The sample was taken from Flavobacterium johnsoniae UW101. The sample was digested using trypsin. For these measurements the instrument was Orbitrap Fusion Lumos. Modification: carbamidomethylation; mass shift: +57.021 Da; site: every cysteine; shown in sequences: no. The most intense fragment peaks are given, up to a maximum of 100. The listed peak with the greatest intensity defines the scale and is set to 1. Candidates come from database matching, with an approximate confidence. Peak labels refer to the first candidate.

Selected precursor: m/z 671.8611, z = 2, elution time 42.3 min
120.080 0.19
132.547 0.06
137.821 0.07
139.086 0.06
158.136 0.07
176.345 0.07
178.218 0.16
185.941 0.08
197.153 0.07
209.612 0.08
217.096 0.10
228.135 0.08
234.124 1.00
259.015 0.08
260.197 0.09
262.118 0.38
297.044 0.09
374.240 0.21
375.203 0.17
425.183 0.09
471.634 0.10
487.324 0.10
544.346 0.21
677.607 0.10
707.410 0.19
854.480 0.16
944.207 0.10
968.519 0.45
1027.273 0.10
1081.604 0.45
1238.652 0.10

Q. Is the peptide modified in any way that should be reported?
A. No, there is none to report.

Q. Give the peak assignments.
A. [(120.080, "immonium F"), (228.135, "int IN"), (234.124, "a2"), (260.197, "y2"), (262.118, "b2"), (374.240, "y3"), (375.203, "b3"), (425.183, "int NFY"), (487.324, "y4"), (544.346, "y5"), (707.410, "y6"), (854.480, "y7"), (968.519, "y8"), (1081.604, "y9")]

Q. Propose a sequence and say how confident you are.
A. NFINFYGINIK
Match confidence: confident, 99%